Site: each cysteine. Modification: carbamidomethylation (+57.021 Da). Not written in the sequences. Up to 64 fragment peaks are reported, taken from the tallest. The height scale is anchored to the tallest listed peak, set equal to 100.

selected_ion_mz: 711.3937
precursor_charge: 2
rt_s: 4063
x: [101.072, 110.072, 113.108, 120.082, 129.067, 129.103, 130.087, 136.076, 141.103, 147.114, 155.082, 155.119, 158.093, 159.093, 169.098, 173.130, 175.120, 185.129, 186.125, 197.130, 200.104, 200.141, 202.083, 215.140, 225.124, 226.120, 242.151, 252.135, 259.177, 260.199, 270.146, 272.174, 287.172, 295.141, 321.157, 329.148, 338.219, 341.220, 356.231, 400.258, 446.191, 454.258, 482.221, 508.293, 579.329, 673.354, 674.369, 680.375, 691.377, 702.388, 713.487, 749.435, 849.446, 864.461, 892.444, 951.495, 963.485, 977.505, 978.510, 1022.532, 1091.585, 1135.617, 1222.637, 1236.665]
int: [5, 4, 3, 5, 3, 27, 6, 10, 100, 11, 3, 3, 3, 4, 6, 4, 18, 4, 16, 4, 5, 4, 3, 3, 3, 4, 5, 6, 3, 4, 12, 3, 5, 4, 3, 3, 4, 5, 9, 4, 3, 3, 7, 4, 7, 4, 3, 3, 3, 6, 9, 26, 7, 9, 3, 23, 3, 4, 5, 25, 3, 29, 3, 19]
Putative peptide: KAASYEEIAQAIK
Conf.: highly likely
Mods: none | Elemental formula: C63H104N16O21 | Matched intensity: 15% | Backbone bonds with an ion: 5 of 12 | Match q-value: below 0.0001 | Taxon: Candida albicans
Fragment ions: 147.114 = y1 | 260.199 = y2 | 1222.637 = y11 | 200.141 = b2 | 892.444 = b8 | 963.485 = b9 | 129.103 = y1-H2O | 130.087 = y1-NH3 | 702.388 = parent-H2O^2+ | 101.072 = immonium Q | 136.076 = immonium Y
Further peaks fit a co-eluting peptide: AGAELQSATSAAVSR, 2+, precursor 709.87. Ions: 129.067 = b2 | 175.120 = y1 | 200.104 = b3 | 329.148 = b4 | 691.377 = y7 | 849.446 = y9 | 977.505 = y10

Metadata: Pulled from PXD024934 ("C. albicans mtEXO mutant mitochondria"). The origin of the sample is Candida albicans. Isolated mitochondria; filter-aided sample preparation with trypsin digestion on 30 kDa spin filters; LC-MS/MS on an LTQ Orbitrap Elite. Sample details: material: isolated mitochondria; extract: FASP trypsin digest. Digestion enzyme: trypsin. Mass spectrometer: LTQ Orbitrap Elite. Fragmentation method: HCD.